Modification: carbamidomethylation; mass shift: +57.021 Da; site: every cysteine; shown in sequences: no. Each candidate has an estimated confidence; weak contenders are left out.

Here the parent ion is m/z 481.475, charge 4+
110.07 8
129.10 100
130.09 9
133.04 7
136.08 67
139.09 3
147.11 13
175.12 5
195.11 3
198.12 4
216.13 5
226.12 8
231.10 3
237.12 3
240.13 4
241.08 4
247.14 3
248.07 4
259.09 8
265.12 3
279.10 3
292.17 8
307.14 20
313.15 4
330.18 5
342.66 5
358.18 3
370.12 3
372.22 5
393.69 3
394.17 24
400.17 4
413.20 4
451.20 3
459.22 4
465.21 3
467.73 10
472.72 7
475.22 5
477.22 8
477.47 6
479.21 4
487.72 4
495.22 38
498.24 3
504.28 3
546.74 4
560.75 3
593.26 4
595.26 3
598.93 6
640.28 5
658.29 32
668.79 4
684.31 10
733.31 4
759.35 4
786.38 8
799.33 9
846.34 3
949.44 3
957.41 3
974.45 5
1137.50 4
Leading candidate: KNSKEEEEYKYTSCK
Confidence: confident, 99%
Monoisotopic mass: 1921.8728 Da
Organism: Homo sapiens
Residues whose order the peaks leave open: N2-S3
Peak identities: y1-H2O 129.10, y1-NH3 130.09, C(cam) immonium 133.04, Y immonium 136.08, y1 147.11, internal SK-H2O 198.12, internal SK 216.13, b2-NH3 226.12, internal EE-CO 231.10, internal YT-CO 237.12, internal EE-H2O 241.08, internal SC 248.07, internal EE 259.09, internal YT 265.12, internal YK 292.17, y2 307.14, b3-NH3 313.15, b3 330.18, y6++ 393.69, y3 394.17, internal NSKE 459.22, y7++ 475.22, parent-NH3++++ 477.22, parent-NH3++++ isotope 477.47, b8-NH3++ 479.21, b8++ 487.72, y4 495.22, b9-NH3++ 560.75, y9-H2O++ 595.26, y14+++ 598.93, y5-H2O 640.28, y5 658.29, y10++ 668.79, y11++ 733.31, y6 786.38, y7 949.44, b8-NH3 957.41, b8 974.45, b9 1137.50

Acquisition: This one is from Homo sapiens. The sample: clinical group: histologically normal; time: adult; material: spinal cord; extract: basic reversed-phase peptide fractionation; method: basic reversed-phase fractionation, LTQ Orbitrap Elite; fraction: 10. The digesting enzyme was trypsin. Fragmented by HCD.